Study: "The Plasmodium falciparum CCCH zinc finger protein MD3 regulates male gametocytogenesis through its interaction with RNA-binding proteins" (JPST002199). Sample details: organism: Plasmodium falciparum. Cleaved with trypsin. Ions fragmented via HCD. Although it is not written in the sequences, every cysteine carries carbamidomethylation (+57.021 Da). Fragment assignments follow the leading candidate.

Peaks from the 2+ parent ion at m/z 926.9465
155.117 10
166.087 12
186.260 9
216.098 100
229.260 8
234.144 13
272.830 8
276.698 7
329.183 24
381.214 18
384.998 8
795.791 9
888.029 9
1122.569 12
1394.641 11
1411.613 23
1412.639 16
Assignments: b2 (216.098), b3 (329.183), y12 (1411.613), y3 (381.214), y2 (234.144)
Sequence: SQIINENNMNNTVFSK - 90%
Mods: none; Formula: C77H125N23O28S; Calculated monoisotopic mass: 1851.8785 Da; Mass error: -0.0 ppm; Share of listed intensity explained: 60%; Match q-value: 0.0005; Order taken from the database: S1-Q2, N5-V13, S15-K16